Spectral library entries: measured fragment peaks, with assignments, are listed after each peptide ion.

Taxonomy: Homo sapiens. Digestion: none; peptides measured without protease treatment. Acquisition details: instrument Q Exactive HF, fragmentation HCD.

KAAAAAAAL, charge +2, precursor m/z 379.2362
60.046 54, 70.067 213, 72.082 168, 74.062 48, 84.046 51, 84.082 382 <Imm-K-NH3>,
86.098 999 <Imm-L/I>, 102.056 75, 110.073 71, 115.088 32 <int AA-CO>, 120.082 152, 122.083 38,
129.104 230, 132.103 785 <y1+>, 136.077 78, 143.083 48 <int AA>, 146.083 132, 154.088 112,
155.119 66, 157.135 56, 172.098 79, 173.130 35, 192.080 50, 197.131 44,
203.141 236 <y2+>, 213.304 70, 214.121 43 <int AAA>, 271.179 49 <b3+>, 275.171 58, 285.159 80 <int AAAA>,
328.201 29, 335.192 66, 342.217 60 <b4+>, 356.196 103, 413.254 94 <b5+>, 427.234 48,
484.293 204 <b6+>, 527.334 43 <a7+>, 555.330 256 <b7+>, 626.368 106 <b8+>
Conf.: 99%